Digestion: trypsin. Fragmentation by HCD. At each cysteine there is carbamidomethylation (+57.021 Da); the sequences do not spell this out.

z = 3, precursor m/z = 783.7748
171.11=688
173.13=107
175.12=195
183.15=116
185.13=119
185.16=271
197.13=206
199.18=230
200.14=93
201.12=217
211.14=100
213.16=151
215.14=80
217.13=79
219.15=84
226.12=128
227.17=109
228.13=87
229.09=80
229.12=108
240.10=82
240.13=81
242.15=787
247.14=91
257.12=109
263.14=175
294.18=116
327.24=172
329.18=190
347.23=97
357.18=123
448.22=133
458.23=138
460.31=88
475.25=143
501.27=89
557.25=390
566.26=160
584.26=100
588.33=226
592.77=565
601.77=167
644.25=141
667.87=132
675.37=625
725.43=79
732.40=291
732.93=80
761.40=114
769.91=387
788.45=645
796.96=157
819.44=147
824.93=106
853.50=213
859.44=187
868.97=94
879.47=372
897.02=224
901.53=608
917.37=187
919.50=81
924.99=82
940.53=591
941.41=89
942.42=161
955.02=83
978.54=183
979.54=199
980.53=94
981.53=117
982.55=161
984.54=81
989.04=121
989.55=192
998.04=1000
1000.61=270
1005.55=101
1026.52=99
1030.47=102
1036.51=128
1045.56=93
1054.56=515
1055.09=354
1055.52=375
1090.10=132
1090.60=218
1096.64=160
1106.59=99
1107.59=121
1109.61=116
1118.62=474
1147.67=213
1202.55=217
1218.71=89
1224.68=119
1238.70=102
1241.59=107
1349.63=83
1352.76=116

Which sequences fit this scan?
  LGALN[+0.9840]SSLQLLEDRLHQLSLK (prob. 99%)

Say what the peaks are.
{"171.11": "b2", "242.15": "b3", "329.18": "SLQ internal", "347.23": "y3", "357.18": "GALN[+0.9840] internal", "460.31": "y4", "667.87": "y11-NH3 2+", "725.43": "y6", "732.93": "y12 2+", "788.45": "y13-NH3 2+", "796.96": "y13 2+", "853.50": "y14 2+", "897.02": "y15 2+", "940.53": "y16 2+", "981.53": "b10-NH3", "989.04": "y17-H2O 2+", "989.55": "y17-H2O 2+ 13C", "998.04": "y17 2+", "1045.56": "b19 2+", "1090.10": "y19 2+", "1090.60": "y19 2+ 13C", "1109.61": "y20-H2O 2+", "1118.62": "y20 2+"}

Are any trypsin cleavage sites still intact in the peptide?
1, located after R14.

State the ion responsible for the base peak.
m/z: 998.04 | Ion: y17 2+ | Description: the last 17 residues (NSSLQLLEDRLHQLSLK), charge 2+